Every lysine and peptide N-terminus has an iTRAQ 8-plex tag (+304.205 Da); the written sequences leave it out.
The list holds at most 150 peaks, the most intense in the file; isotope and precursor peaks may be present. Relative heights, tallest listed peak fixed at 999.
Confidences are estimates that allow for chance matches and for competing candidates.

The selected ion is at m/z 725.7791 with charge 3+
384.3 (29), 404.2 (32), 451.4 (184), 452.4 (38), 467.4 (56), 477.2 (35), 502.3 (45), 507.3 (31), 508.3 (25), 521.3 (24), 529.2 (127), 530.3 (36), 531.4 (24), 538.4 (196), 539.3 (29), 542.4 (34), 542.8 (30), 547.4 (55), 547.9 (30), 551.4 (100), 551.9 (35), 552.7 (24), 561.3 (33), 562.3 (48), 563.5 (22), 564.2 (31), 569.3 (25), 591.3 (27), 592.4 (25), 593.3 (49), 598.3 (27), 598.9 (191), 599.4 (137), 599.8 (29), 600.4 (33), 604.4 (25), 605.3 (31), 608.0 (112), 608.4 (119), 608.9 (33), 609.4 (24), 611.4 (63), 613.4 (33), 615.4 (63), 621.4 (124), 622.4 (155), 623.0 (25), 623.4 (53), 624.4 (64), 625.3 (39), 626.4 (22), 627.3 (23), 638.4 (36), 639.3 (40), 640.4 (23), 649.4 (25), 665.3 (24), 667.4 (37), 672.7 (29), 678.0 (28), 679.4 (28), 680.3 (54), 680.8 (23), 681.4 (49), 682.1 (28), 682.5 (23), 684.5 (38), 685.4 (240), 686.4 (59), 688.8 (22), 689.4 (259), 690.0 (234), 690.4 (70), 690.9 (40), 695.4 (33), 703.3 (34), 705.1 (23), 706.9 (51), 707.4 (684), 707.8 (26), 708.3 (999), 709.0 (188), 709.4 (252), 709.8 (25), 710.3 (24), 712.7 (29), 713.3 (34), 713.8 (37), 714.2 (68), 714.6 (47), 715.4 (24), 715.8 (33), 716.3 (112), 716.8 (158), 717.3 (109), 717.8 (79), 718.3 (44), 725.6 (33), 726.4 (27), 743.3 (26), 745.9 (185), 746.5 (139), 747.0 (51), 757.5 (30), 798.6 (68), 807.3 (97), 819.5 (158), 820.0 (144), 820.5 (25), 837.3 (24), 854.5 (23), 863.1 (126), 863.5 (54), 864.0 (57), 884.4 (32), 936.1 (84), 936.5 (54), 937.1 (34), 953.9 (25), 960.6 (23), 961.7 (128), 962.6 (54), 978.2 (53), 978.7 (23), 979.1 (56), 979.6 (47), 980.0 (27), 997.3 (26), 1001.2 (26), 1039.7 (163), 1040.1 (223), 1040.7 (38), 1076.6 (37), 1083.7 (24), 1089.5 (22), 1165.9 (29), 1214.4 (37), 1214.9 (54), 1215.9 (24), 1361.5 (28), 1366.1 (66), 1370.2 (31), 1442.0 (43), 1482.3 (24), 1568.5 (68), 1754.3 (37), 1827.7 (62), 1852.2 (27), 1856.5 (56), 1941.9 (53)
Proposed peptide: LIILENTIYLFSK
Assignment confidence: probable
Could also be: -
Error: -1.0 ppm
Backbone bonds with an ion: 6 of 12
Source protein: Methylcrotonoyl-CoA carboxylase subunit alpha, mitochondrial (MCCC1, Q96RQ3)
Position in protein: 611-623
Taxon: Homo sapiens
Assignments: 451.4 y(1) | 538.4 y(2) | 685.4 y(3) | 798.6 y(4) | 961.7 y(5) | 551.4 b(7)²⁺ | 1214.9 b(8) | 608.0 b(8)²⁺ | 689.4 b(9)²⁺ | 745.9 b(10)²⁺ | 819.5 b(11)²⁺ | 863.1 b(12)²⁺ | 598.9 b(8)-H2O²⁺ | 529.2 y(6)-H2O²⁺ or y(6)-NH3²⁺ | 452.4 y(1)+i | 539.3 y(2)+i | 686.4 y(3)+i | 962.6 y(5)+i | 1215.9 b(8)+i

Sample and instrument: The sample was sourced from Homo sapiens. Experimental condition: material: brain frontal lobe extract; clinical group: non-dementia postmortem; extract: streptavidin affinity capture eluate with biotinylated somatostatin peptide baits; mixed baits: SST28, SST14, SST14Δ7–10 control. The digestion used trypsin. Fragmentation by CID; spectra measured on Orbitrap Fusion ETD. Fragment tolerance: 0.5 m/z.